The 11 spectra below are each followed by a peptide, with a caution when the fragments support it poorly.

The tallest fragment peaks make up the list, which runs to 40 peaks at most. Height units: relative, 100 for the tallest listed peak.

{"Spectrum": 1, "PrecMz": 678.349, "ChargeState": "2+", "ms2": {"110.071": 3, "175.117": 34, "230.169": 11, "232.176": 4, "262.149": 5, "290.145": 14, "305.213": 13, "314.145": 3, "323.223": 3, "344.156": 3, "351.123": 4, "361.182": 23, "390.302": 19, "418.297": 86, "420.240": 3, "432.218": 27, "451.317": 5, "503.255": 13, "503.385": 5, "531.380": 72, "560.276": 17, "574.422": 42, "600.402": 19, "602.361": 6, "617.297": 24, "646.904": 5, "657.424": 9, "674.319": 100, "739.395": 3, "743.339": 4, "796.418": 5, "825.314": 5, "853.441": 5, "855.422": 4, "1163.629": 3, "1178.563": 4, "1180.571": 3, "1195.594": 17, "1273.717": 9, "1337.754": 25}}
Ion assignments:
175.117,y1+
290.145,y2+
361.182,y3+
432.218,y4+
503.255,y5+
560.276,y6+
617.297,y7+
674.319,y8+
825.314,y9+
418.297,b1+
531.380,b2+
739.395,b4+
796.418,b5+
853.441,b6+
344.156,y3-NH3+
390.302,a1+
503.385,a2+
305.213,intact tag
Proposed peptide: [+304.2071]-LLC[+47.9847]GGGAAADR
Estimated confidence: about even, 40%
Lower-ranked matches: -

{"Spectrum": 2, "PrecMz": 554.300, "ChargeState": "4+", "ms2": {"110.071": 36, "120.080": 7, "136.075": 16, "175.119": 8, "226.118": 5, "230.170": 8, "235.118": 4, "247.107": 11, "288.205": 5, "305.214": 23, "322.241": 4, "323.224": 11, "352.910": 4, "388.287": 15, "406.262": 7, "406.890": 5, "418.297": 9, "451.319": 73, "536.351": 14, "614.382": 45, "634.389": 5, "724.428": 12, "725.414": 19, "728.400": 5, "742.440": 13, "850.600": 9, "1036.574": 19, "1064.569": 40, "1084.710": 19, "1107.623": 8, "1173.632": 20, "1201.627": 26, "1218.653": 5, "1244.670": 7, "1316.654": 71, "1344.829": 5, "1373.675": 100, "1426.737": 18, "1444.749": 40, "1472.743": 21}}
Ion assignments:
451.319,y1+
614.382,y2+
742.440,y3+
1064.569,b6+
1201.627,b7+
1316.654,b8+
1373.675,b9+
1472.743,b10+
724.428,y3-H2O+
725.414,y3-NH3+
1036.574,a6+
1173.632,a7+
1444.749,a10+
110.071,imm H
120.080,imm F
136.075,imm Y
305.214,intact tag
Proposed peptide: [+304.2071]-RPPLC[+45.9877]FHN[+0.9840]GVQYK[+304.2071]
Estimated confidence: highly likely, 90%
Lower-ranked matches: -

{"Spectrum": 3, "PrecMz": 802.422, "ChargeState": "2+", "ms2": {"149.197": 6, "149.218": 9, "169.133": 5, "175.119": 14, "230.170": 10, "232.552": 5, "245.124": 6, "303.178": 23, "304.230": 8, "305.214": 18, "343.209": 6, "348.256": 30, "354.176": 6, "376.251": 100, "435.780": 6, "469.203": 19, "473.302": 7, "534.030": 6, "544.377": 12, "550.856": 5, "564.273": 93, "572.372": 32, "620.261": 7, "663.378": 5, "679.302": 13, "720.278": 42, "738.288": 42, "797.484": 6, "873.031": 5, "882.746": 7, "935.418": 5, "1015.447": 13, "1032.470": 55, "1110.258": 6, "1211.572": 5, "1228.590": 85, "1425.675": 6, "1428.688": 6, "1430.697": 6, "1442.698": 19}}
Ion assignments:
175.119,y1+
564.273,y5+
679.302,y6+
935.418,y9+
1032.470,y10+
1228.590,y12+
376.251,b1+
473.302,b2+
572.372,b3+
797.484,b6+
245.124,y2-NH3+
1015.447,y10-NH3+
1211.572,y12-NH3+
348.256,a1+
544.377,a3+
354.176,internal-PGAQ
469.203,internal-PGAQN(+0.98)
305.214,intact tag
Proposed peptide: (+304.21)-APVPGAQN(+0.98)SSQSR
Estimated confidence: almost certain, 98%
Lower-ranked matches: -
PTMs: a TMTpro tag on the N-terminus and deamidation on N8; Elemental formula: C60[13C]7H111N19[15N]2O24

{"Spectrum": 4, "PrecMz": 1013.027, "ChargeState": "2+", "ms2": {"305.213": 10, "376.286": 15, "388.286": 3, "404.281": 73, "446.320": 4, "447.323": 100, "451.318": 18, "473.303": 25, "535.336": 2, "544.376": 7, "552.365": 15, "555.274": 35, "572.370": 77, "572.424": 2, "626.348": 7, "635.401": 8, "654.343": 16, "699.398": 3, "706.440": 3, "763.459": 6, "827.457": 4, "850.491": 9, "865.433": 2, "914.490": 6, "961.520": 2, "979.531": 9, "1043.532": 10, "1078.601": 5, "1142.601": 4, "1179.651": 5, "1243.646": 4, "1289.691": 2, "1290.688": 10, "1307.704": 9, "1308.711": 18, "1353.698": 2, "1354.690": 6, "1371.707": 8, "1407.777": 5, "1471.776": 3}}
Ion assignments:
451.318,y1+
552.365,y2+
699.398,y3+
827.457,y5+
914.490,y6+
1043.532,y7+
1142.601,y8+
1243.646,y9+
1371.707,y10+
404.281,b1+
535.336,y2-NH3+
635.401,y3-CH4SO+
706.440,y4-CH4SO+
763.459,y5-CH4SO+
850.491,y6-CH4SO+
979.531,y7-CH4SO+
1078.601,y8-CH4SO+
1179.651,y9-CH4SO+
1307.704,y10-CH4SO+
1353.698,y10-H2O+
1354.690,y10-NH3+
376.286,a1+
305.213,intact tag
1308.711,y10-CH4SO+ M+1
Proposed peptide: [+304.2071]-VC[+45.9877]VQTVESGAM[+15.9949]TK[+304.2071] via the M+2 peak
Estimated confidence: highly likely, 90%
Lower-ranked matches: -

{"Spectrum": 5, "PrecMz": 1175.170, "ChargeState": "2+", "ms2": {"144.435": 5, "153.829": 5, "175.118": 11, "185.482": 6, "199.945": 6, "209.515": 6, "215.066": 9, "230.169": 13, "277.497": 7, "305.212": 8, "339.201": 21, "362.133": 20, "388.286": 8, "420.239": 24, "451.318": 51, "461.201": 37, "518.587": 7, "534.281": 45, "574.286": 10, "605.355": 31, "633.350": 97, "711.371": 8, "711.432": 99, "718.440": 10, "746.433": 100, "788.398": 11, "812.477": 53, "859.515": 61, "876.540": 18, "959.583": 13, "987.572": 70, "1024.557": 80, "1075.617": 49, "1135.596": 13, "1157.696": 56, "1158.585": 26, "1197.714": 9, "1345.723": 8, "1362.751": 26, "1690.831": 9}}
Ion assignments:
451.318,y1+
711.432,y3+
812.477,y4+
1024.557,y6+
1362.751,y9+
420.239,b1+
534.281,b2+
633.350,b3+
746.433,b4+
859.515,b5+
987.572,b6+
1197.714,b8+
1135.596,y7-NH3+
1345.723,y9-NH3+
605.355,a3+
718.440,a4+
959.583,a6+
339.201,internal-LQP
305.212,intact tag
Proposed peptide: (+304.21)-N(+0.98)NVILQPLQPDTPYK(+304.21)
Estimated confidence: highly likely, 95%
Lower-ranked matches: -
PTMs: a TMTpro tag on the N-terminus, deamidation on N1 and a TMTpro tag on K15; Elemental formula: C95[13C]14H175N21[15N]4O31

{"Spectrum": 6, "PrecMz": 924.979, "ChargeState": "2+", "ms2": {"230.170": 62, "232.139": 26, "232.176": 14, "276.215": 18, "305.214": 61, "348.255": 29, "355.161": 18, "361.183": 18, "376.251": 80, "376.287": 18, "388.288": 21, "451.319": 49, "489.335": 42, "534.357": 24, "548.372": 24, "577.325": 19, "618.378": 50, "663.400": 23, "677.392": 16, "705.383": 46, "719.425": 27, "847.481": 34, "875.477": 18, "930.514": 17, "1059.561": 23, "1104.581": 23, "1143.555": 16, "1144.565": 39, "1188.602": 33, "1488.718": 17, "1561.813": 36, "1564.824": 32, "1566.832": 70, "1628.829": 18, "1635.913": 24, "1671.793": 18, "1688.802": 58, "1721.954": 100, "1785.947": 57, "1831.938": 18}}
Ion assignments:
232.139,y2+
361.183,y3+
1143.555,y10+
577.325,b3+
705.383,b4+
677.392,a4+
305.214,intact tag
1144.565,y10+ M+1
Proposed peptide: (+304.21)-GSQQPQELVSEEGR via the M+1 peak
Estimated confidence: more likely than not, 70%
Lower-ranked matches: -

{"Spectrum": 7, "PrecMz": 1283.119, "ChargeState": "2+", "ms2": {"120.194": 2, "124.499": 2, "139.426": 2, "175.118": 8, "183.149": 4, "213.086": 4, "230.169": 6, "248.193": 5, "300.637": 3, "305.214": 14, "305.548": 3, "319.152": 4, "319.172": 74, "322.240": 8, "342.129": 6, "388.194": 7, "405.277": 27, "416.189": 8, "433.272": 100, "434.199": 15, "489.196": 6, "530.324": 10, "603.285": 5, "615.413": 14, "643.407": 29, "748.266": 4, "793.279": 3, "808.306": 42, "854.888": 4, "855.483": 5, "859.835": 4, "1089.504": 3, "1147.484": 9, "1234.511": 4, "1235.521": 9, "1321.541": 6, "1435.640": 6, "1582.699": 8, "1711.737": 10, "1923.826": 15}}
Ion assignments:
175.118,y1+
319.172,y3+
434.199,y4+
808.306,y8+
1147.484,y11+
1234.511,y12+
1321.541,y13+
433.272,b1+
530.324,b2+
643.407,b3+
855.483,b5+
416.189,y4-H2O+
405.277,a1+
615.413,a3+
213.086,internal-PD
342.129,internal-PDE
489.196,internal-PDEF
305.214,intact tag
Proposed peptide: [+304.2071]-QPLPDEFLSSPLEPGAC[+45.9877]N[+0.9840]GSR
Estimated confidence: highly likely, 90%
Lower-ranked matches: -

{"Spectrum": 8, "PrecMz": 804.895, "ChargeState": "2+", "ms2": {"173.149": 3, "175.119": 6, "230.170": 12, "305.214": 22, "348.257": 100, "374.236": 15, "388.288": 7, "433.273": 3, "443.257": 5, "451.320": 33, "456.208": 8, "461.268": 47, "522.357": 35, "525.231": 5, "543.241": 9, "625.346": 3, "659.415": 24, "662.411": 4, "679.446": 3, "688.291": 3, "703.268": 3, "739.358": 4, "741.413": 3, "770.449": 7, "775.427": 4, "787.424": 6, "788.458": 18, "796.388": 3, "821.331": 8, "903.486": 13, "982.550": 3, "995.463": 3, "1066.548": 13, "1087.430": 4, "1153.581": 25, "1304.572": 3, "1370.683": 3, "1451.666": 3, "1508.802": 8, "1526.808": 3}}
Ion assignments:
451.320,y1+
522.357,y2+
659.415,y3+
788.458,y4+
903.486,y5+
1066.548,y6+
1153.581,y7+
456.208,b1+
543.241,b2+
821.331,b4+
1087.430,b6+
770.449,y4-H2O+
525.231,b2-H2O+
688.291,b3-H2O+
796.388,p-NH3++
305.214,intact tag
Proposed peptide: [+304.2071]-C[+47.9847]SYDEHAK[+304.2071]
Estimated confidence: about even, 40%
Lower-ranked matches: -

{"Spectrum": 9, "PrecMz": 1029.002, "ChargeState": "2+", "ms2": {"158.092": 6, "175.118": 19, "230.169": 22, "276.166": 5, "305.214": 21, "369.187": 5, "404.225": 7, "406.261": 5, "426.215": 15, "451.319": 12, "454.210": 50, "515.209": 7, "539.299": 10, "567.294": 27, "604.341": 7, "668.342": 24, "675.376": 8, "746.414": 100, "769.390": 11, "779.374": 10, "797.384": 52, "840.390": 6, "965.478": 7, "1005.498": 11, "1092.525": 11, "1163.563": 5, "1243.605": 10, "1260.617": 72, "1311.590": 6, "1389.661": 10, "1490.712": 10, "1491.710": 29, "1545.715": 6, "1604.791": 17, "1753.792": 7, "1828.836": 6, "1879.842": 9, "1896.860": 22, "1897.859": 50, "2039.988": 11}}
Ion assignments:
175.118,y1+
276.166,y2+
404.225,y3+
604.341,y5+
675.376,y6+
746.414,y7+
1005.498,y10+
1092.525,y11+
1163.563,y12+
1260.617,y13+
1389.661,y14+
1490.712,y15+
454.210,b1+
567.294,b2+
668.342,b3+
797.384,b4+
965.478,b6+
1311.590,b10+
158.092,y1-NH3+
779.374,b4-H2O+
426.215,a1+
539.299,a2+
769.390,a4+
515.209,internal-PASGSD
305.214,intact tag
Proposed peptide: [+304.2071]-C[+45.9877]LTEPASGSDAASIQTR
Estimated confidence: highly likely, 90%
Lower-ranked matches: -

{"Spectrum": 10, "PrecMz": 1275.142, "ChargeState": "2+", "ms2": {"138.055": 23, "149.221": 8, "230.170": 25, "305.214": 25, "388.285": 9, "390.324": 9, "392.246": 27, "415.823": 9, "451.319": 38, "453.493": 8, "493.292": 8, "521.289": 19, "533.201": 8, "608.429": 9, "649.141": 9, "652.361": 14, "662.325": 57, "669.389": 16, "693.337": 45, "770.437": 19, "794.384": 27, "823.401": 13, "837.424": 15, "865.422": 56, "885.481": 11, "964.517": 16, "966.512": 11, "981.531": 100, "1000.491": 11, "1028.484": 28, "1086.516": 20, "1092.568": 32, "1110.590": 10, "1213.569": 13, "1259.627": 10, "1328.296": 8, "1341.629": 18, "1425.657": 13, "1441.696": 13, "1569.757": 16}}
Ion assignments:
451.319,y1+
669.389,y2+
770.437,y3+
981.531,y5+
392.246,b1+
521.289,b2+
693.337,b4+
794.384,b5+
865.422,b6+
1028.484,b7+
1213.569,b9+
1341.629,b10+
652.361,y2-NH3+
1092.568,y6-NH3+
493.292,a2+
837.424,a6+
1000.491,a7+
305.214,intact tag
Proposed peptide: (+304.21)-SEGDTAYGQQVQPNTW(+31.99)K(+304.21)
Estimated confidence: highly likely, 90%
Lower-ranked matches: -
PTMs: a TMTpro tag on the N-terminus, dioxidation on W16 and a TMTpro tag on K17; Elemental formula: C98[13C]14H171N25[15N]4O38

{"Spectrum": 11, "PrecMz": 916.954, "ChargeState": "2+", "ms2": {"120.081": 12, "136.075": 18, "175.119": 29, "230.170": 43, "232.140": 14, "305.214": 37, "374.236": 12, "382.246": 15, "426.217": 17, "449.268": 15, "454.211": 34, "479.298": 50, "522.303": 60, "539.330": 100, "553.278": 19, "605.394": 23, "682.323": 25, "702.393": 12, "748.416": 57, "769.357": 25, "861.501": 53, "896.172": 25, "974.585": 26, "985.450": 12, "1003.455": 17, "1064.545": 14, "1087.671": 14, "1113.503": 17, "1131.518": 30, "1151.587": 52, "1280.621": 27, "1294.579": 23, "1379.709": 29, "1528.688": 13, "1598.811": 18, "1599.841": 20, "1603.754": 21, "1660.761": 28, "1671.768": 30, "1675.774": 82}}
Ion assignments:
175.119,y1+
232.140,y2+
539.330,y5+
702.393,y6+
1064.545,y9+
1151.587,y10+
1280.621,y11+
1379.709,y12+
454.211,b1+
553.278,b2+
682.323,b3+
769.357,b4+
1003.455,b6+
1131.518,b7+
1294.579,b8+
522.303,y5-NH3+
985.450,b6-H2O+
1113.503,b7-H2O+
426.217,a1+
120.081,imm F
136.075,imm Y
305.214,intact tag
Proposed peptide: [+304.2071]-C[+45.9877]VESFSQYPPLGR
Estimated confidence: highly likely, 90%
Lower-ranked matches: -

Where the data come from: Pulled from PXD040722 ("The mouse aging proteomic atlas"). Taxonomy: Mus musculus. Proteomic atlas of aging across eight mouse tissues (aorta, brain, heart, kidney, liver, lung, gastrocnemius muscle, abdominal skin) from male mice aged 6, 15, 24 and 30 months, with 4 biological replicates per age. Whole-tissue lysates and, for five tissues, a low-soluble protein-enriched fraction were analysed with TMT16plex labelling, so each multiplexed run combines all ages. The sample was digested using trypsin. Instrument of acquisition: Orbitrap Fusion Lumos.